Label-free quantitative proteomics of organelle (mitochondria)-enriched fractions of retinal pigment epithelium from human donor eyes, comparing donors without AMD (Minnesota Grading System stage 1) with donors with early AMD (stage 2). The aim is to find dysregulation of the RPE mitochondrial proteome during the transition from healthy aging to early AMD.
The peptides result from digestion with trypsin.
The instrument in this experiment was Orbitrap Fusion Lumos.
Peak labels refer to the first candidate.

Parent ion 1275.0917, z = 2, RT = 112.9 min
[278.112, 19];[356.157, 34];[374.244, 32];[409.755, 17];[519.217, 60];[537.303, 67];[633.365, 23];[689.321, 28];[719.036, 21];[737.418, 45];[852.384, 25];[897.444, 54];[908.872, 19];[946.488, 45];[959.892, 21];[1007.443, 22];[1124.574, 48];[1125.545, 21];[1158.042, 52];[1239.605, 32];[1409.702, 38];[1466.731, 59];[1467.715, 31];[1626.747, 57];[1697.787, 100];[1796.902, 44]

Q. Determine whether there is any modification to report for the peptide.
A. Yes, this peptide has carbamidomethylation on C10 and carbamidomethylation on C17.

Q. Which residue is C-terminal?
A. Lysine, K.

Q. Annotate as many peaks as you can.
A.
mz,ion
1697.79,y15
537.30,y4
519.22,internal PSGNY
1466.73,y13
1626.75,y14
897.44,y7
1158.04,y21 2+
1124.57,y9
737.42,y6
1796.90,y16
1409.70,y12
356.16,internal PSGN
374.24,y3
1239.61,y10
852.38,b8
633.37,y5-NH3
278.11,internal NY

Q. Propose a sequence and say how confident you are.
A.
#1 YAPSGNYVAC(cam)GGLDNIC(cam)SIYNLK - 99%

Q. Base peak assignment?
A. m/z 1697.787 corresponds to y15, i.e. the last 15 residues (ACGGLDNICSIYNLK), charge 1+.

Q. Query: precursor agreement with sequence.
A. The calculated m/z equals 1275.0936; accordingly, the error equals -1.5 ppm.

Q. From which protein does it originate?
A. Guanine nucleotide-binding protein subunit beta-4 (GNB4, Q9HAV0), residues 105 to 127 (not unique: other genes encoding it, 1).